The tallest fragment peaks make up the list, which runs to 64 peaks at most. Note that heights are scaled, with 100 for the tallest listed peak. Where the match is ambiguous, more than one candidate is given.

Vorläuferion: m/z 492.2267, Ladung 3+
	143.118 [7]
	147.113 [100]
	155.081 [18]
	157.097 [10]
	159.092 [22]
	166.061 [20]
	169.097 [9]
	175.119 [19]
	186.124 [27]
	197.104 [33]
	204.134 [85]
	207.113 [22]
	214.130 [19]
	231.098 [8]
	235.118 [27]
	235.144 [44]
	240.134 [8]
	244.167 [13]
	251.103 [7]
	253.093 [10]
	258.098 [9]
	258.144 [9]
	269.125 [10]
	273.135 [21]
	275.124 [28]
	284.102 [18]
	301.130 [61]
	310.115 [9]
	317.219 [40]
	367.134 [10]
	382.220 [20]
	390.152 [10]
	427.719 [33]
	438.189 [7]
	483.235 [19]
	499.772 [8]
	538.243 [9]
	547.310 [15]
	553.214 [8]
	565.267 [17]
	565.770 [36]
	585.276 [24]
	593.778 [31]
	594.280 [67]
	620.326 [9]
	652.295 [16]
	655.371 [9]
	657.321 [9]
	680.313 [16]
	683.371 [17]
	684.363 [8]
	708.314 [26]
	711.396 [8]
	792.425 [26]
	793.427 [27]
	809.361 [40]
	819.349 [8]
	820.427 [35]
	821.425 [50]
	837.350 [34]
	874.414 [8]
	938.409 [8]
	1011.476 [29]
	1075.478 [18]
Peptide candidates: {"VYHHDM[+15.9949]ETELGK": "likely, 75%"}
Identified fragments: 147.113 (y1+), 204.134 (y2+), 235.144 (a2+), 317.219 (y3+), 1011.476 (y9-CH4SO+), 186.124 (y2-H2O+), 1075.478 (y9+), 652.295 (b5+), 547.310 (y5+), 390.152 (HHD internal), 538.243 (y9++), 553.214 (YHHD internal), 938.409 (y8+), 874.414 (y8-CH4SO+), 438.189 (YHH internal)

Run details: Sampled organism(s): Equus caballus. The proteins underwent trypsin digestion. Fragmented using HCD.